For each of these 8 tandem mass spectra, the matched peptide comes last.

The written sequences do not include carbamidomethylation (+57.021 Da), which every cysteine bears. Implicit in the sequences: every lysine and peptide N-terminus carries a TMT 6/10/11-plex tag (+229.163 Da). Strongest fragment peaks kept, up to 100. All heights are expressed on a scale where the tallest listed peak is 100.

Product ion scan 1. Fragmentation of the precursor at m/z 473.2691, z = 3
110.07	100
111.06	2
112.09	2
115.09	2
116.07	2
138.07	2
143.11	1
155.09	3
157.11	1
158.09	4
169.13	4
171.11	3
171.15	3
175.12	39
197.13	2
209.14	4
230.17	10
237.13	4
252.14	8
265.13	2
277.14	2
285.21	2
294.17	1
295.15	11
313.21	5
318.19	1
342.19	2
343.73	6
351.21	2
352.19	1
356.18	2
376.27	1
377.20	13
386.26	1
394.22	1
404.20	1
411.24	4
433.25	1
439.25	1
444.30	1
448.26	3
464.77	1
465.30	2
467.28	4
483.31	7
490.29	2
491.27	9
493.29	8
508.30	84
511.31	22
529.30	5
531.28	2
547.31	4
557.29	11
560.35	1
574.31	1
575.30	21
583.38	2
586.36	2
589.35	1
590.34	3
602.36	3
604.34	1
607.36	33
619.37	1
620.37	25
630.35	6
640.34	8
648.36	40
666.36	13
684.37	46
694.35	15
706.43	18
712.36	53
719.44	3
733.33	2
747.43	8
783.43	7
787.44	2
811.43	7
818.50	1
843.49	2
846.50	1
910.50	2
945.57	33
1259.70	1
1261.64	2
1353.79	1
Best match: M(+15.99)PTHVVPVHR
Probability correct: 99%
Also possible: none close
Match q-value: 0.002
Stretches of unproven order: P2-T3, V8-H9
Peak annotations:
175.12,y1
411.24,y3
508.30,y4
607.36,y5
706.43,y6
843.49,y7
377.20,b1
575.30,b3
712.36,b4
811.43,b5
910.50,b6
157.11,y1-H2O
158.09,y1-NH3
294.17,y2-H2O
295.15,y2-NH3
394.22,y3-NH3
490.29,y4-H2O
491.27,y4-NH3
590.34,y5-NH3
511.31,b3-CH4SO
557.29,b3-H2O
648.36,b4-CH4SO
694.35,b4-H2O
747.43,b5-CH4SO
846.50,b6-CH4SO
547.31,a3
684.37,a4
783.43,a5
169.13,internal-VP-CO
197.13,internal-VP
209.14,internal-HV-CO
237.13,internal-HV
433.25,internal-HVVP
110.07,imm H
112.09,imm R-NH3
230.17,whole tag

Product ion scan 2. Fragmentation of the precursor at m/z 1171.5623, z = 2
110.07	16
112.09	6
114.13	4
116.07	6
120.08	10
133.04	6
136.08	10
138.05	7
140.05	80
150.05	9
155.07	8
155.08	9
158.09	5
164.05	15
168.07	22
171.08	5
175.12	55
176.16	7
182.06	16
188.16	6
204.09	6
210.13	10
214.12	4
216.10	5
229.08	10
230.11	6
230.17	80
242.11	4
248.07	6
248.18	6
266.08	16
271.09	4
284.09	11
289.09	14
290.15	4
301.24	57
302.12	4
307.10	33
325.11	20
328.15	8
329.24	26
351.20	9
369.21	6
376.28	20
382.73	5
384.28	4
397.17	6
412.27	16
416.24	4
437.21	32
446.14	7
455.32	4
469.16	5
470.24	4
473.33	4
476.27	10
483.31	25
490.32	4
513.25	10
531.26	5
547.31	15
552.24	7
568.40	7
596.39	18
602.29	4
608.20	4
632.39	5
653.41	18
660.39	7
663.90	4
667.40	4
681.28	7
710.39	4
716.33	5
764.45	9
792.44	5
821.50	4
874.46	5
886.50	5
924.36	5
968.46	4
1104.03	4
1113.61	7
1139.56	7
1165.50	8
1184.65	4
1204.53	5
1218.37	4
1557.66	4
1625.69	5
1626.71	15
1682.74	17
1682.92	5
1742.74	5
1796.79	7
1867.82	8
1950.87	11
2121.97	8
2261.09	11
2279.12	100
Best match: VM(+15.99)ALGPAYEAAVNEEDFDR
Probability correct: 99%
Also possible: none close
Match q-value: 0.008
Taxon: Nematostella vectensis
Stretches of unproven order: P6-E9, A10-V12, N13-E14
Peak annotations:
175.12,y1
290.15,y2
437.21,y3
552.24,y4
681.28,y5
924.36,y7
1165.50,y10
1625.69,y14
1682.74,y15
329.24,b1
476.27,b2
547.31,b3
660.39,b4
158.09,y1-NH3
412.27,b2-CH4SO
483.31,b3-CH4SO
596.39,b4-CH4SO
653.41,b5-CH4SO
821.50,b7-CH4SO
1113.61,b9-CH4SO
1184.65,b10-CH4SO
301.24,a1
632.39,a4
1139.56,precursor-CH4SO++
112.09,imm R-NH3
120.08,imm F
136.08,imm Y
230.17,whole tag

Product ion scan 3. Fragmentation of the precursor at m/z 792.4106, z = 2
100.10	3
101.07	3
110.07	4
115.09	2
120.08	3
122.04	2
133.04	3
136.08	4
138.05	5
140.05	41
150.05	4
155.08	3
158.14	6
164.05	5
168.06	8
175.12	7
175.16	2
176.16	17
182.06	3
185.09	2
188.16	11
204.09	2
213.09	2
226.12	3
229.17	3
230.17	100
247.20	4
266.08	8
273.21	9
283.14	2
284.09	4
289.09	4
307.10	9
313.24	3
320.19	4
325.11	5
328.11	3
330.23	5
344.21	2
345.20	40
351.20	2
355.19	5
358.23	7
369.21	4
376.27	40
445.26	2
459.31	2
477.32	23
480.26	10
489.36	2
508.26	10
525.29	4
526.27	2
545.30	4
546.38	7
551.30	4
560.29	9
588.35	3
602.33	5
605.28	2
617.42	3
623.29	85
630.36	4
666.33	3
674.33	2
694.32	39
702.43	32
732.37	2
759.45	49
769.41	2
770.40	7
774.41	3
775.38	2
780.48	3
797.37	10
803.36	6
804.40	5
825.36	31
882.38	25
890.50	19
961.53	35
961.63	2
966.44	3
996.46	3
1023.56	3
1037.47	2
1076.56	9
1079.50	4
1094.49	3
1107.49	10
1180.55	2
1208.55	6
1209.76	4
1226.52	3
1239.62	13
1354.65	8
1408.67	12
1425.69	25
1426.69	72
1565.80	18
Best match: DYDAMGPQTK
Probability correct: 99%
Also possible: none close
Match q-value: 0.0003
Taxon: Nematostella vectensis
Stretches of unproven order: P7-Q8
Peak annotations:
376.27,y1
477.32,y2
702.43,y4
759.45,y5
890.50,y6
961.53,y7
1076.56,y8
1239.62,y9
345.20,b1
508.26,b2
623.29,b3
694.32,b4
825.36,b5
882.38,b6
1107.49,b8
1208.55,b9
459.31,y2-H2O
588.35,y3-NH3
605.28,b3-H2O
480.26,a2
666.33,a4
797.37,a5
1079.50,a8
1180.55,a9
155.08,internal-GP
226.12,internal-PQ
283.14,internal-GPQ
101.07,imm Q
136.08,imm Y
230.17,whole tag

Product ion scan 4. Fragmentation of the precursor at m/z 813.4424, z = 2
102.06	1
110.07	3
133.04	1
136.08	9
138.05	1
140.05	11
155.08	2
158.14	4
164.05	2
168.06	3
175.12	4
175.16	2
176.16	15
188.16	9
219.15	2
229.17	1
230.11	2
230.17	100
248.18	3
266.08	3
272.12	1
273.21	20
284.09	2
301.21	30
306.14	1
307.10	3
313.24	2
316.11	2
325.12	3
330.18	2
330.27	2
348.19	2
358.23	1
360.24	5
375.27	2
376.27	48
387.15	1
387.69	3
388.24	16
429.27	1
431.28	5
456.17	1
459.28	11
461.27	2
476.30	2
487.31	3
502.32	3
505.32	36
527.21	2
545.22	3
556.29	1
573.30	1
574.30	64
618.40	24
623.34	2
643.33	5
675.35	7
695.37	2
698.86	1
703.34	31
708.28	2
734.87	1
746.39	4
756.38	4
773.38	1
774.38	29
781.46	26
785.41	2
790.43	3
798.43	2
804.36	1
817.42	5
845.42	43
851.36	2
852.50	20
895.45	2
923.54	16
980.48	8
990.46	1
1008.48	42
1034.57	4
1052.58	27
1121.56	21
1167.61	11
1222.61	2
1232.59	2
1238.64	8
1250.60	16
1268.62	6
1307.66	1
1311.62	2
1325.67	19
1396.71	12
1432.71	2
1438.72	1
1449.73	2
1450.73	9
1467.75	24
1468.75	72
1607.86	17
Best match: ASADEAAYIEK
Probability correct: 99%
Also possible: none close
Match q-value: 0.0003
Taxon: Nematostella vectensis
Stretches of unproven order: none
Peak annotations:
376.27,y1
505.32,y2
618.40,y3
781.46,y4
852.50,y5
923.54,y6
1052.58,y7
1167.61,y8
1238.64,y9
1325.67,y10
301.21,b1
388.24,b2
459.28,b3
574.30,b4
703.34,b5
774.38,b6
845.42,b7
1008.48,b8
1121.56,b9
1250.60,b10
487.31,y2-H2O
1034.57,y7-H2O
1307.66,y10-H2O
556.29,b4-H2O
990.46,b8-H2O
1232.59,b10-H2O
273.21,a1
360.24,a2
431.28,a3
675.35,a5
746.39,a6
817.42,a7
980.48,a8
1222.61,a10
272.12,internal-EAA
306.14,internal-AAY
316.11,internal-ADE
348.19,internal-AYI
387.15,internal-ADEA
102.06,imm E
136.08,imm Y
230.17,whole tag

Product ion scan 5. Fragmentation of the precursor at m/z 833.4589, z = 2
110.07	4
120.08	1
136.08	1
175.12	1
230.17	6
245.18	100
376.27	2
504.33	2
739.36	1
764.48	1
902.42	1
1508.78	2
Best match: YSMQYFIGAK
Probability correct: 90%
Also possible: none close
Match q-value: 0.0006
Taxon: Nematostella vectensis
Stretches of unproven order: Y1-Q4, F6-I7, G8-A9
Peak annotations:
376.27,y1
504.33,y3
764.48,y5
739.36,b4
902.42,b5
120.08,imm F
136.08,imm Y
230.17,whole tag

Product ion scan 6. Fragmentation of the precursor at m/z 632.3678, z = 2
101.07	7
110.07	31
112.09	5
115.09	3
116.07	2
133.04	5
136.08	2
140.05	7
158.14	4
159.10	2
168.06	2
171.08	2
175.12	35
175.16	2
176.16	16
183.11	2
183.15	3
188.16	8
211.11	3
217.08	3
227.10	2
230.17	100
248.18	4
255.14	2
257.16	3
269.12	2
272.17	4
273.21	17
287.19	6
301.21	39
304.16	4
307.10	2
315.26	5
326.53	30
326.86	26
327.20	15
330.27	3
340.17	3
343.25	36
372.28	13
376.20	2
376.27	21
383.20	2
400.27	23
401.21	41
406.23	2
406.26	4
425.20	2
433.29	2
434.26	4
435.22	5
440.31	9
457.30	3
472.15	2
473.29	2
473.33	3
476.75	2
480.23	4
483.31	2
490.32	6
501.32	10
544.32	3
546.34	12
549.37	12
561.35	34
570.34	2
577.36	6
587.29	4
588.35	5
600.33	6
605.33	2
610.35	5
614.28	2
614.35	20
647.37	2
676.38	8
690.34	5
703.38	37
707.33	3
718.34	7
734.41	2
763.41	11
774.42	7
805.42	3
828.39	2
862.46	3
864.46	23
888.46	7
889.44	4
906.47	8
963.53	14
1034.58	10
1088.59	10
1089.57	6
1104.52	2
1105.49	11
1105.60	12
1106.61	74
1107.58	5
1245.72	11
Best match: AVTSDANK
Probability correct: 99%
Also possible: none close
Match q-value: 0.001
Taxon: Nematostella vectensis
Stretches of unproven order: none
Peak annotations:
376.27,y1
490.32,y2
561.35,y3
676.38,y4
763.41,y5
864.46,y6
963.53,y7
301.21,b1
400.27,b2
501.32,b3
588.35,b4
703.38,b5
774.42,b6
888.46,b7
473.29,y2-NH3
544.32,y3-NH3
483.31,b3-H2O
570.34,b4-H2O
273.21,a1
372.28,a2
473.33,a3
230.17,whole tag

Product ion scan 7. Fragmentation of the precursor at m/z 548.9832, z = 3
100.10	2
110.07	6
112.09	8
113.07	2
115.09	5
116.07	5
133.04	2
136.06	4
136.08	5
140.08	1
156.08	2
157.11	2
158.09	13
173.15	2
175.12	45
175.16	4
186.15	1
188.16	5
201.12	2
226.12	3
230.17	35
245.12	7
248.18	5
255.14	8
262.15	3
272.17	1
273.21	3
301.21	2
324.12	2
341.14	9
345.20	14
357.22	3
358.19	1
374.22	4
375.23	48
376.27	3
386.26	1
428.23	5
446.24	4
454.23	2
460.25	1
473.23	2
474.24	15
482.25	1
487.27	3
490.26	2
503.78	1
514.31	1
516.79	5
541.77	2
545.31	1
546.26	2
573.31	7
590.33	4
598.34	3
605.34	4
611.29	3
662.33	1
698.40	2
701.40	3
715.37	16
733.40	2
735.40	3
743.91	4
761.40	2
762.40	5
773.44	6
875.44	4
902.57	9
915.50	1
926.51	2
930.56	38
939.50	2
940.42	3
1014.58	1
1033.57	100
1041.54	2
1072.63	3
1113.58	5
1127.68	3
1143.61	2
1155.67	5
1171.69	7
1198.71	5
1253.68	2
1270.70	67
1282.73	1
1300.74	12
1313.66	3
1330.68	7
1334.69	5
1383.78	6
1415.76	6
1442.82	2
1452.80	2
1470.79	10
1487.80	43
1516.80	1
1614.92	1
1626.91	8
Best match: DEVKPQDLSR
Probability correct: 99%
Also possible: none close
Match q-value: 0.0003
Taxon: Nematostella vectensis
Stretches of unproven order: none
Peak annotations:
175.12,y1
262.15,y2
375.23,y3
490.26,y4
715.37,y6
358.19,y6++
1072.63,y7
1171.69,y8
1300.74,y9
345.20,b1
474.24,b2
573.31,b3
930.56,b4
514.31,b5++
1155.67,b6
1270.70,b7
1383.78,b8
157.11,y1-H2O
158.09,y1-NH3
245.12,y2-NH3
357.22,y3-H2O
473.23,y4-NH3
1282.73,y9-H2O
1253.68,b7-NH3
1452.80,b9-H2O
446.24,a2
545.31,a3
902.57,a4
1127.68,a6
201.12,internal-LS
226.12,internal-PQ
341.14,internal-PQD
454.23,internal-PQDL
698.40,internal-KPQD
112.09,imm R-NH3
230.17,whole tag

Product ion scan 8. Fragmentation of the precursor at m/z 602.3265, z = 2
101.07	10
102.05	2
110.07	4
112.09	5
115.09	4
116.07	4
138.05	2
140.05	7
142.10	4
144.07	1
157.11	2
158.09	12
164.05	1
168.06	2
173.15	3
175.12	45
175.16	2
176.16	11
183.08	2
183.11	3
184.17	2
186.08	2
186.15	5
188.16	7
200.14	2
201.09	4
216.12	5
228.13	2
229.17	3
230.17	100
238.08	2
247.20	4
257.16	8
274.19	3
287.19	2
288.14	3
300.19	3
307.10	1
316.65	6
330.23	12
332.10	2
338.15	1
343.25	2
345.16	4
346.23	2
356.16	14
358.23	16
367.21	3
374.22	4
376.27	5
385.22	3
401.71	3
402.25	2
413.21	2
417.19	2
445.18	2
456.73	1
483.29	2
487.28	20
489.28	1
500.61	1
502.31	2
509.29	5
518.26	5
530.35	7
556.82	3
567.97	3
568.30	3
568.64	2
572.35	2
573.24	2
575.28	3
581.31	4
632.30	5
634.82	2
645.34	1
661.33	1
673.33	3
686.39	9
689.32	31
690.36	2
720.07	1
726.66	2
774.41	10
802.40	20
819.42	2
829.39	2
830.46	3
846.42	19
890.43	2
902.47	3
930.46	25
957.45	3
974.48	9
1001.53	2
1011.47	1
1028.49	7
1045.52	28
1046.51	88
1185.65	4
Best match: QCGGGLQVR
Probability correct: 99%
Also possible: none close
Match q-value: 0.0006
Taxon: Nematostella vectensis
Stretches of unproven order: none
Peak annotations:
175.12,y1
274.19,y2
402.25,y3
572.35,y5
686.39,y7
846.42,y8
358.23,b1
518.26,b2
575.28,b3
632.30,b4
689.32,b5
802.40,b6
930.46,b7
157.11,y1-H2O
158.09,y1-NH3
257.16,y2-NH3
385.22,y3-NH3
829.39,y8-NH3
330.23,a1
661.33,a5
774.41,a6
902.47,a7
228.13,internal-GGL
332.10,internal-CGGG
101.07,imm Q
112.09,imm R-NH3
230.17,whole tag

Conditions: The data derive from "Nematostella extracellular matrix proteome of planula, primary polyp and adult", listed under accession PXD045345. Taxon: Nematostella vectensis. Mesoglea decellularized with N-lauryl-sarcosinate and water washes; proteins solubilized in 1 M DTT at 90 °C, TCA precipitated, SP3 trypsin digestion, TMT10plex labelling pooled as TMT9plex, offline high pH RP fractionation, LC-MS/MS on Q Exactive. Proteins were subjected to digestion with trypsin. The mass spectrometer was Q Exactive.